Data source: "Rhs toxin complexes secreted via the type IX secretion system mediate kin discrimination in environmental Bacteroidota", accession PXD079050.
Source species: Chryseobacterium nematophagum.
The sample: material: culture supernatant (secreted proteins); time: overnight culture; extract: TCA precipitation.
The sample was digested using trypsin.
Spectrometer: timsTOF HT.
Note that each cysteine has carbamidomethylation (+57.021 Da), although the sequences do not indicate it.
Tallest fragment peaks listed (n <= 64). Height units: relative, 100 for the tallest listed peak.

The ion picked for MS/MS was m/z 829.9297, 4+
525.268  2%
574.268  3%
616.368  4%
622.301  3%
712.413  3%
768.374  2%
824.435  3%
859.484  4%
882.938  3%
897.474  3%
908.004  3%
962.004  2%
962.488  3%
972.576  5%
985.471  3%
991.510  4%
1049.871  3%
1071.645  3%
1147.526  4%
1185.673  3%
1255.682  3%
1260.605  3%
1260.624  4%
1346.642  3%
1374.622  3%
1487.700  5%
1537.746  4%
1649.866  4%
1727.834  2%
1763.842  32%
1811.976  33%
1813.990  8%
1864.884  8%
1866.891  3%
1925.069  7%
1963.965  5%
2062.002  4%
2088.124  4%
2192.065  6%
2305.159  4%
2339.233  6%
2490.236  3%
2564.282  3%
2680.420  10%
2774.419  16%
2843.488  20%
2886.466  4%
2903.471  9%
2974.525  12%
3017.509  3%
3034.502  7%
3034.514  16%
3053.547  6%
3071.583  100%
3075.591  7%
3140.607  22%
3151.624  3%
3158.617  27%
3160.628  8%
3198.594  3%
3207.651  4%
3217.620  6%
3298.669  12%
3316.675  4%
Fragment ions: {"y26": 3071.58, "y16": 1811.98, "y27": 3158.62, "y27-H2O": 3140.61, "y24": 2843.49, "y25": 2974.53, "y23": 2680.42, "y17": 1925.07, "y26-H2O": 3053.55, "y20": 2339.23, "y8": 972.58, "b13-H2O": 1487.70, "y18": 2088.12, "precursor": 3316.68, "y7": 859.48, "y5": 616.37, "y9": 1071.65, "y11-NH3": 1255.68, "y28-NH3": 3198.59, "b12-H2O": 1374.62}
Putative IDs:
1. TGSPMYEVLNHYLPEIEASNVLDKLNLEK | 0.99
Modified residues: none; Calculated mass: 3315.6697 Da; Precursor mass error: +6.0 ppm; Explained intensity: 54%; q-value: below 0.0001; Taxon: Chryseobacterium nematophagum; Observed mass: 3315.690 Da; Residues whose order the peaks leave open: T1-G2, E7-L9, N10-H11, P14-N20, D23-K24, L25-K29
Probably co-isolated: AVIMEPIMKLEVVTPEEYMGDIVGDLNRR [z=4] - y13 1537.75, y15 1763.84, y16 1864.88, y17 1963.97, y19 2192.07, y20 2305.16, y22 2564.28, y24 2774.42, y25 2903.47, y26 3034.51